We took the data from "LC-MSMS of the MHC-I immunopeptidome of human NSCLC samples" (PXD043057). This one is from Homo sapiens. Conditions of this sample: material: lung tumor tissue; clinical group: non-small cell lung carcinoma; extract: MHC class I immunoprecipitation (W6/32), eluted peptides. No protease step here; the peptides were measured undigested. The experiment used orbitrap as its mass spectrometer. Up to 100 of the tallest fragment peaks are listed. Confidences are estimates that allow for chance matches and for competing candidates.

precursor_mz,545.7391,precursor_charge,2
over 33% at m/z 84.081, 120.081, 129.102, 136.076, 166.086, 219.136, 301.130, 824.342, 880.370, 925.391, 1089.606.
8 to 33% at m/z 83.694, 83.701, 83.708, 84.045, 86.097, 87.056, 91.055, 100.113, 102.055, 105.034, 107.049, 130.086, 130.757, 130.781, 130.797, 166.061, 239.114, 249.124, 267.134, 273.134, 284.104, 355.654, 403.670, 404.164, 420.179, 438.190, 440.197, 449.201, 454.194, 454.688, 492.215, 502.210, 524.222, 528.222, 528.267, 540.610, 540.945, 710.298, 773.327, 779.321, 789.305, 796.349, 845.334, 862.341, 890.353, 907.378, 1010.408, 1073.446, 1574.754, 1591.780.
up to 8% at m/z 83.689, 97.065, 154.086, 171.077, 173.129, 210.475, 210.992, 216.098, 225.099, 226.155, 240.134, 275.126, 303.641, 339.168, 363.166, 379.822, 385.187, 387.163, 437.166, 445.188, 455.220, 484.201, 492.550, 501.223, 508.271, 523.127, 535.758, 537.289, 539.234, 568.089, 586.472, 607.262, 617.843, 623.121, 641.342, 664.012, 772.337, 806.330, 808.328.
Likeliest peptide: YHHTGNNTF
Probability correct: 0.99
Formula: C48H63N15O15; Calculated mass: 1089.4628 Da; Intensity explained: 39%; Backbone bonds with an ion: 6 of 8; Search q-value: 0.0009; Measured neutral mass: 1089.464 Da; Stretches of unproven order: Y1-H2, G5-N6
Peak annotations: 166.086 -> y1+; 267.134 -> y2+; 301.130 -> b2+; 438.190 -> b3+; 539.234 -> b4+; 710.298 -> b6+; 355.654 -> b6++; 824.342 -> b7+; 925.391 -> b8+; 249.124 -> y2-H2O+; 363.166 -> y3-H2O+; 772.337 -> y7-H2O+; 773.327 -> y7-NH3+; 387.163 -> y7-NH3++; 420.179 -> b3-H2O+; 806.330 -> b7-H2O+; 403.670 -> b7-H2O++; 404.164 -> b7-NH3++; 907.378 -> b8-H2O+; 454.194 -> b8-H2O++; 454.688 -> b8-NH3++; 273.134 -> a2+; 796.349 -> a7+; 87.056 -> N immonium; 120.081 -> F immonium; 136.076 -> Y immonium